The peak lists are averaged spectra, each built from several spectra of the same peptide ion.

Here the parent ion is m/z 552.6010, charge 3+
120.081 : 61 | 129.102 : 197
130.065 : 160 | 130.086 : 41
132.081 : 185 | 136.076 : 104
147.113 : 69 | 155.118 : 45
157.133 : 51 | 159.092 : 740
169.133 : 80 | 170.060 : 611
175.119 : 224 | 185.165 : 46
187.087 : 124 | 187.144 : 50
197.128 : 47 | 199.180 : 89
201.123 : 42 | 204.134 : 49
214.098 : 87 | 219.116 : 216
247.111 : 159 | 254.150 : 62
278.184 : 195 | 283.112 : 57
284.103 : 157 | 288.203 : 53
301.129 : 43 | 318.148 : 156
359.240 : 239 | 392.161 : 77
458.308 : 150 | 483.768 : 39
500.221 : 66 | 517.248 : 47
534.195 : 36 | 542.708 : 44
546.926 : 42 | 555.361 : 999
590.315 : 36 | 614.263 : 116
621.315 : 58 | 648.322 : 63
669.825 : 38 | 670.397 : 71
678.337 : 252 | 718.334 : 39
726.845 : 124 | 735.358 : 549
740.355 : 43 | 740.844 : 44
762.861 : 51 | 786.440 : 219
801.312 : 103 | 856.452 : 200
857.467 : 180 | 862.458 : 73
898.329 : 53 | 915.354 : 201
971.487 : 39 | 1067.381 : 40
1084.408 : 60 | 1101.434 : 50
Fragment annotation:
159.092  immonium W
169.133  internal PV-CO
175.119  y1+
197.128  internal PV
278.184  y5++
284.103  b2-NH3+
288.203  y2+
301.129  b2+
359.240  y3+
392.161  b6-NH3++
458.308  y4+
500.221  internal NNRN(deam)
542.708  b9-NH3++
546.926  precursor-NH3+++
555.361  y5+
621.315  y11++
669.825  y12-NH3++
678.337  y12++
726.845  y13-NH3++
735.358  y13++
856.452  y8+
857.467  y8+ 13C
971.487  y9+
1084.408  b9-NH3+
1101.434  b9+
Shortlist: {"WNNNRN(deam)GEDPVAIR": 0.95}
Modified residues: deamidation on N6; Calculated mass: 1654.7812 Da; Protein match: Succinate dehydrogenase flavoprotein subunit (sdhA, P0AC41)

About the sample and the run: Source organism: Escherichia coli. Fragmentation = HCD.